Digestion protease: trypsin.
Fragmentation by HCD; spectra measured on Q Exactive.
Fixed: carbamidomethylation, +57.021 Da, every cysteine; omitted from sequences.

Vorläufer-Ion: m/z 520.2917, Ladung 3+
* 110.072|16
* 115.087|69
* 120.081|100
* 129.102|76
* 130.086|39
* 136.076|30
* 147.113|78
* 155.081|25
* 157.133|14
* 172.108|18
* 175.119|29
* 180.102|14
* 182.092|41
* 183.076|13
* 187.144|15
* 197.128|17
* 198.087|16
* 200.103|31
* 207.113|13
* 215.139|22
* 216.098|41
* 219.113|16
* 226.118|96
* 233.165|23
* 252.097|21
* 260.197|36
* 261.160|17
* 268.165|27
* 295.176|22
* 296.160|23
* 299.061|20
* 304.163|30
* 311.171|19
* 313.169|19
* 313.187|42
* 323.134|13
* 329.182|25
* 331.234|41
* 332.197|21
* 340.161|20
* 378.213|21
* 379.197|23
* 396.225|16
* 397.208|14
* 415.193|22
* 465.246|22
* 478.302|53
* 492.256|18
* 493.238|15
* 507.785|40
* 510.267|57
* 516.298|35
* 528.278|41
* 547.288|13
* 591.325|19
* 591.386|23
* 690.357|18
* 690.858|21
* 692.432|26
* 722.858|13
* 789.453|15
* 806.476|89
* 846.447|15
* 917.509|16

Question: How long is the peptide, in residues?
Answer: 14 residues in total.

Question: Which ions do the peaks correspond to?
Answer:
147.113	y(1)
260.197	y(2)
331.234	y(3)
478.302	y(4)
591.386	y(5)
692.432	y(6)
806.476	y(7)
516.298	y(9)(2+)
200.103	b(2)
313.187	b(3)
528.278	b(5)
129.102	y(1)-H2O
130.086	y(1)-NH3
789.453	y(7)-NH3
917.509	y(8)-NH3
507.785	y(9)-NH3(2+)
182.092	b(2)-H2O
183.076	b(2)-NH3
295.176	b(3)-H2O
296.160	b(3)-NH3
396.225	b(4)-H2O
397.208	b(4)-NH3
510.267	b(5)-H2O
172.108	a(2)
187.144	internal-IT-CO
197.128	internal-IT-H2O
198.087	internal-TN-H2O
215.139	internal-IT
216.098	internal-TN
219.113	internal-FA
226.118	internal-PQ
233.165	internal-LF-CO
261.160	internal-LF
311.171	internal-ITN-H2O
329.182	internal-ITN
332.197	internal-LFA
340.161	internal-NPQ
120.081	imm F

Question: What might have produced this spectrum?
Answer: QAITNPQNTLFAIK (0.99)

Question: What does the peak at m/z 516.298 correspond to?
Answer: The peak at m/z 516.298 is assigned to y(9)(2+), which represents the last 9 residues (PQNTLFAIK), charge 2+.

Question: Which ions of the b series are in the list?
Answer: b2, b3 and b5.

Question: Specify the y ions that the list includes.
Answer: y1, y2, y3, y4, y5, y6, y7 and y9.